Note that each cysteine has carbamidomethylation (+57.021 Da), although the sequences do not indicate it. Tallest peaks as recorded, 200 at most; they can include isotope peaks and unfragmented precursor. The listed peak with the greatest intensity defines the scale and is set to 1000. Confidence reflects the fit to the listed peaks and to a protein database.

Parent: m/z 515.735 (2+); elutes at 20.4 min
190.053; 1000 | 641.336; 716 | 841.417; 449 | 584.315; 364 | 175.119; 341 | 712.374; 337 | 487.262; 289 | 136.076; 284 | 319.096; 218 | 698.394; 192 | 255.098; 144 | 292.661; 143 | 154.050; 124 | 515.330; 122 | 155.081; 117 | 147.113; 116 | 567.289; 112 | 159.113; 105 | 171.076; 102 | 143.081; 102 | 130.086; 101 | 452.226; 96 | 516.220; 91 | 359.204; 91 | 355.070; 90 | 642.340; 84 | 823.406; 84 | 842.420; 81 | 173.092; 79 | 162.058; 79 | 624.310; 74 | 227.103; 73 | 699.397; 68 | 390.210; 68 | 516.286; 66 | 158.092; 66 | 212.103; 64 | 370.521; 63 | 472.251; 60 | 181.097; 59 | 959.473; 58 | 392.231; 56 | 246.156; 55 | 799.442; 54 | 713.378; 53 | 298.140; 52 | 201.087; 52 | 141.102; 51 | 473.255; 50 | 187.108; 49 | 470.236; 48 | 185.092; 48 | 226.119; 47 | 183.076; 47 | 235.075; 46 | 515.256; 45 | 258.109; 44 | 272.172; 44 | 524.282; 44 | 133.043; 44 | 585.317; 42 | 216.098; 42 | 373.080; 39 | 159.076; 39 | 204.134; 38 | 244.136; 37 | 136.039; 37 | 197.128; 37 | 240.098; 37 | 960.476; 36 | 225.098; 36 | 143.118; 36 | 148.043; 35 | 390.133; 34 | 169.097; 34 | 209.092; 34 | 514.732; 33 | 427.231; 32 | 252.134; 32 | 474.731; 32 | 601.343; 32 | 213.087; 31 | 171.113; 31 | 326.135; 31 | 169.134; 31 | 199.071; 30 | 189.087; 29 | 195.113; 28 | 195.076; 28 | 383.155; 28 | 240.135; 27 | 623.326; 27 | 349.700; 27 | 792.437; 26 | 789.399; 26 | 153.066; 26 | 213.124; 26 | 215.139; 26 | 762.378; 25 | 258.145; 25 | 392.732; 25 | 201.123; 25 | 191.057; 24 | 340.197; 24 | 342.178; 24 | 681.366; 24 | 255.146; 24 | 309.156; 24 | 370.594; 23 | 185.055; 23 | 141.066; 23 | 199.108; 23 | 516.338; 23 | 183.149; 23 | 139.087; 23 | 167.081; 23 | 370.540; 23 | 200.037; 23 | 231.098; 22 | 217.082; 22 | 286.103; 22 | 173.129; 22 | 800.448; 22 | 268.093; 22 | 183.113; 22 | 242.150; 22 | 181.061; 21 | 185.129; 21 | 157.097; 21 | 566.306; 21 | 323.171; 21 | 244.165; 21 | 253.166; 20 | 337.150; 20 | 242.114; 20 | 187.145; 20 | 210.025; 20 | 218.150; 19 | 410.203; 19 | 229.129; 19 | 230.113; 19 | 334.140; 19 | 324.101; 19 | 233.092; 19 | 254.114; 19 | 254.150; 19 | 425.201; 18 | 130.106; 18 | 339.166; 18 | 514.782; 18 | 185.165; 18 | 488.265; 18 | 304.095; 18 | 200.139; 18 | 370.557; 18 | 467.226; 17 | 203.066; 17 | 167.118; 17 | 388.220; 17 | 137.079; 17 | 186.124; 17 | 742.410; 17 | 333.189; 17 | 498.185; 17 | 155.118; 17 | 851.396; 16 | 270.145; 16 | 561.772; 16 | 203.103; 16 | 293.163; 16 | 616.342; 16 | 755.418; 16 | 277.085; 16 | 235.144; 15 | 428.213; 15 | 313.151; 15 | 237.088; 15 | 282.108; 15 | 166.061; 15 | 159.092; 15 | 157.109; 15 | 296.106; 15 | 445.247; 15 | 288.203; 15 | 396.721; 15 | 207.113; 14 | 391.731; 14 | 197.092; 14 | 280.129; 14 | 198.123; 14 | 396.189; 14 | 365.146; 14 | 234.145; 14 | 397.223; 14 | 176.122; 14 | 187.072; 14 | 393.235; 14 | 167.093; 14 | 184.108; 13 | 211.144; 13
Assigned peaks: [(190.053, "b1"), (641.336, "y7"), (841.417, "y9"), (584.315, "y6"), (175.119, "y1"), (712.374, "y8"), (487.262, "y5"), (319.096, "b2"), (255.098, "b2-CH4SO"), (292.661, "y6²⁺"), (155.081, "int(GP)"), (567.289, "y6-NH3"), (642.340, "y7 iso1"), (823.406, "y9-H2O"), (842.420, "y9 iso1"), (173.092, "int(EA-CO)"), (162.058, "a1"), (624.310, "y7-NH3"), (390.210, "y4"), (158.092, "y1-NH3"), (246.156, "y2"), (713.378, "y8 iso1"), (201.087, "int(EA)"), (470.236, "y5-NH3"), (226.119, "int(AGP)"), (183.076, "int(EA-H2O)"), (258.109, "int(EAG)"), (585.317, "y6 iso1"), (216.098, "int(GSA)"), (159.076, "int(SA)"), (244.136, "y5²⁺"), (240.098, "int(EAG-H2O)"), (390.133, "b3"), (252.134, "int(GPP)"), (326.135, "b3-CH4SO"), (195.113, "int(PP)"), (383.155, "b4-CH4SO"), (623.326, "y7-H2O"), (191.057, "b1 iso1"), (309.156, "int(GPPG)"), (141.066, "int(SA-H2O)"), (566.306, "y6-H2O"), (323.171, "int(AGPP)"), (242.114, "int(PGS)"), (410.203, "int(PPGSA)"), (229.129, "y2-NH3"), (339.166, "int(PPGS)"), (488.265, "y5 iso1"), (167.118, "int(PP-CO)"), (333.189, "y3"), (293.163, "y6²⁺ iso1"), (313.151, "int(PGSA)"), (157.109, "y1-H2O"), (176.122, "y1 iso1")]
Proposed peptides:
* (+42.01)-M(+15.99)EAGPPGSAR	secure, 99%
Modifications: acetylation on the N-terminus and oxidation on M1
Formula: C41H67N13O16S
Calculated monoisotopic mass: 1029.4549 Da
Matched intensity: 53%
Backbone bonds with an ion: 9 of 9
Protein's organism: Homo sapiens
Precursor neutral mass: 1029.455 Da
Order not shown by the fragments: none

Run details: The sample is from Homo sapiens. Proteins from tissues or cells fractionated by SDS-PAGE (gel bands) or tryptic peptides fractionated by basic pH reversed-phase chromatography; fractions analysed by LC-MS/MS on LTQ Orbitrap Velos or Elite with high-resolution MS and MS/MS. The sample: clinical group: histologically normal; time: fetal; material: heart; extract: SDS-PAGE gel protein fractionation; method: gel fractionation, LTQ Orbitrap Velos; fraction: 16. The sample was digested using trypsin. Fragmentation | HCD.